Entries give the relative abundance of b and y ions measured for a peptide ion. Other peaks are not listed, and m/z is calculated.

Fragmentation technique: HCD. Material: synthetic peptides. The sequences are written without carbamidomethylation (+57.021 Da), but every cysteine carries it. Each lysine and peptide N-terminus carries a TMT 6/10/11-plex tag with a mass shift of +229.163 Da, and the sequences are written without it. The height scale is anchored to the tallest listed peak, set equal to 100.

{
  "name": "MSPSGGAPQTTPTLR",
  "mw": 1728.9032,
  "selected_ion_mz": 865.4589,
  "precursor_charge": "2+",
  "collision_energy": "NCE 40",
  "productMz": [175.119, 288.203, 361.211, 389.251, 448.243, 486.303, 545.295, 587.351, 632.328, 688.399, 689.349, 746.370, 817.408, 913.510, 984.547, 1041.569, 1042.519, 1098.590, 1143.567, 1185.622, 1244.614, 1282.675, 1369.707],
  "rel_int": [76, 12, 100, 2, 71, 40, 10, 13, 11, 10, 12, 54, 80, 31, 6, 7, 11, 10, 5, 11, 3, 32, 18],
  "ion": ["y1", "y2", "b1", "y3", "b2", "y4", "b3", "y5", "b4", "y6", "b5", "b6", "b7", "y8", "y9", "y10", "b9", "y11", "b10", "y12", "b11", "y13", "y14"]
}

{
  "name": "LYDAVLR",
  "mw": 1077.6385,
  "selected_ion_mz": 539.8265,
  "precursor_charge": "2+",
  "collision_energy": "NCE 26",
  "productMz": [175.119, 288.203, 343.254, 458.309, 506.318, 573.336, 621.345, 692.382, 736.399, 791.450, 904.534],
  "rel_int": [53, 19, 14, 100, 5, 4, 99, 22, 17, 53, 40],
  "ion": ["y1", "y2", "b1", "y4", "b2", "y5", "b3", "b4", "y6", "b5", "b6"]
}

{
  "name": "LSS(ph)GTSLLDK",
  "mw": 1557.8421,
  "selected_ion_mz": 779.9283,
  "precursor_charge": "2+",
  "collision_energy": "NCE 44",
  "productMz": [343.254, 376.276, 430.286, 491.303, 604.387, 717.471, 804.503, 962.572],
  "rel_int": [54, 100, 15, 19, 16, 5, 5, 3],
  "ion": ["b1", "y1", "b2", "y2", "y3", "y4", "y5", "y7"]
}

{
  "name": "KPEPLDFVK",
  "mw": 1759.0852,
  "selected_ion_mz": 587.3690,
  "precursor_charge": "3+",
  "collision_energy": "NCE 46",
  "productMz": [294.218, 342.744, 376.276, 407.265, 455.792, 475.344, 512.334, 569.847, 587.428, 622.413, 643.381, 684.481, 737.440, 813.523, 850.524, 910.576, 947.576, 1076.619, 1138.687, 1173.672],
  "rel_int": [33, 7, 100, 54, 24, 47, 10, 79, 55, 60, 4, 2, 30, 10, 9, 2, 21, 2, 9, 9],
  "ion": ["b1(2+)", "b2(2+)", "y1", "b3(2+)", "b4(2+)", "y2", "b5(2+)", "b6(2+)", "b1", "y3", "b7(2+)", "b2", "y4", "b3", "y5", "b4", "y6", "y7", "b6", "y8"]
}

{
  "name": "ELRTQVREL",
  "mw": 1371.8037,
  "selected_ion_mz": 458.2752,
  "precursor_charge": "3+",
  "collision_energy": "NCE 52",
  "productMz": [132.102, 314.703, 359.213, 365.226, 417.246, 429.256, 451.264, 472.297, 478.790, 516.314, 644.373, 745.420],
  "rel_int": [15, 18, 100, 6, 11, 11, 6, 30, 3, 11, 5, 7],
  "ion": ["y1", "b3(2+)", "b1", "b4(2+)", "y3", "b5(2+)", "y7(2+)", "b2", "b6(2+)", "y4", "y5", "y6"]
}

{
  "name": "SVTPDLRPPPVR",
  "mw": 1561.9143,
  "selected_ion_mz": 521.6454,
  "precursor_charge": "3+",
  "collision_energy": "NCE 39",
  "productMz": [175.119, 234.650, 283.176, 317.202, 361.227, 371.240, 416.271, 417.769, 468.293, 499.795, 517.318, 548.322, 565.346, 645.374, 694.909, 729.398, 842.482],
  "rel_int": [19, 2, 8, 7, 2, 2, 11, 100, 6, 11, 16, 7, 44, 1, 3, 40, 1],
  "ion": ["y1", "y4(2+)", "y5(2+)", "b1", "y6(2+)", "y3", "b2", "y7(2+)", "y4", "b7(2+)", "b3", "b8(2+)", "y5", "b10(2+)", "b11(2+)", "b5", "b6"]
}

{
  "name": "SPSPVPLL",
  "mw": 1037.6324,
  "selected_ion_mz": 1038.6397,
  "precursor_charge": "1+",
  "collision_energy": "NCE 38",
  "productMz": [245.186, 317.202, 342.239, 414.255, 441.307, 501.287, 538.360, 598.340, 697.408, 722.445, 794.461, 907.545],
  "rel_int": [9, 100, 51, 5, 2, 84, 4, 10, 52, 3, 2, 4],
  "ion": ["y2", "b1", "y3", "b2", "y4", "b3", "y5", "b4", "b5", "y7", "b6", "b7"]
}

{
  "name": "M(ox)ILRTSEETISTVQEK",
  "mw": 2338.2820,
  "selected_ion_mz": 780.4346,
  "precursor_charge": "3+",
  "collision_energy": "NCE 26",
  "productMz": [317.192, 376.276, 505.318, 538.802, 603.323, 632.353, 633.377, 653.847, 710.389, 732.445, 753.905, 804.429, 833.493, 853.963, 917.993, 920.525, 982.049, 982.514, 1033.609, 1134.657],
  "rel_int": [12, 63, 48, 10, 19, 7, 100, 35, 44, 36, 33, 33, 25, 31, 31, 60, 9, 41, 8, 9],
  "ion": ["y3(2+)", "y1", "y2", "b7(2+)", "b8(2+)", "y9(2+)", "y3", "b9(2+)", "b10(2+)", "y4", "b11(2+)", "b12(2+)", "y5", "b13(2+)", "b14(2+)", "y6", "y15(2+)", "b15(2+)", "y7", "y8"]
}

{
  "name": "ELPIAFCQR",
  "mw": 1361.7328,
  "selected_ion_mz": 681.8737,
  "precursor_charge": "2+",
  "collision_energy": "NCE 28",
  "productMz": [175.119, 359.213, 463.208, 472.297, 569.350, 610.277, 753.471, 891.451, 900.539, 1004.535, 1060.570, 1188.628],
  "rel_int": [97, 92, 7, 100, 4, 7, 32, 91, 19, 33, 10, 15],
  "ion": ["y1", "b1", "y3", "b2", "b3", "y4", "b5", "y7", "b6", "y8", "b7", "b8"]
}

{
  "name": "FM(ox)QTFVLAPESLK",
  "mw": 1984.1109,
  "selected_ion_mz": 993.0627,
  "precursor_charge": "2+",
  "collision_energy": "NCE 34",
  "productMz": [376.276, 377.239, 489.360, 524.274, 576.392, 652.333, 705.434, 753.380, 802.487, 873.524, 900.449, 986.608, 999.517, 1085.677, 1112.601, 1183.638, 1232.745, 1333.793, 1409.734, 1461.851, 1609.850],
  "rel_int": [45, 25, 13, 9, 32, 8, 3, 10, 100, 49, 14, 33, 18, 14, 14, 15, 9, 5, 1, 2, 2],
  "ion": ["y1", "b1", "y2", "b2", "y3", "b3", "y4", "b4", "y5", "y6", "b5", "y7", "b6", "y8", "b7", "b8", "y9", "y10", "b10", "y11", "b12"]
}